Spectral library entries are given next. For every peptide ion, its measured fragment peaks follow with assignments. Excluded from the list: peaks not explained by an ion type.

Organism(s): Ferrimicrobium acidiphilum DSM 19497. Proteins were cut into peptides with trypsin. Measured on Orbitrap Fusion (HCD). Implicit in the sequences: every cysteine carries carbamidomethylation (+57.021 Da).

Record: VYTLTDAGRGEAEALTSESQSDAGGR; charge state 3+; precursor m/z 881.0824
235.1445	243	a2
263.1397	180	b2
289.1619	96	y3
346.1765	80	b3-H2O
360.1995	205	y4
364.1871	173	b3
459.2623	72	b4-H2O
475.2279	126	y5
547.7416	91	y11 2+
562.2585	293	y6
617.8072	66	b12 2+
682.3291	306	b13 2+
690.3186	282	y7
708.8441	152	b14-H2O 2+
717.8487	401	b14 2+
759.3475	57	y8-H2O
765.3856	76	b15-H2O 2+
774.3947	89	b15 2+
777.3499	758	y8
815.9084	106	b16-H2O 2+
824.9128	171	b16 2+
875.0830	123	precursor-H2O 3+
875.4168	264	precursor-NH3 3+
888.3901	92	y9-H2O
906.3936	400	y9
939.4354	62	y19 2+
939.9441	89	y19 2+ isotope
974.9528	133	y20 2+
993.4233	885	y10
1032.4673	193	y21 2+
1073.9838	76	y22-H2O 2+
1076.4609	96	y11-H2O
1082.9890	300	y22 2+
1083.4912	482	y22 2+ isotope
1094.4708	999	y11
1139.5321	171	y23 2+
1140.0336	293	y23 2+ isotope
1163.5660	133	b11
1181.0496	110	y24-H2O 2+
1181.5519	182	y24-NH3 2+
1190.0520	479	y24 2+
1207.5547	228	y12
1234.6050	81	b12
1278.5885	96	y13
1363.6458	200	b13
1434.6832	374	b14
1547.7621	285	b15
1648.8071	66	b16
Certainty: 99%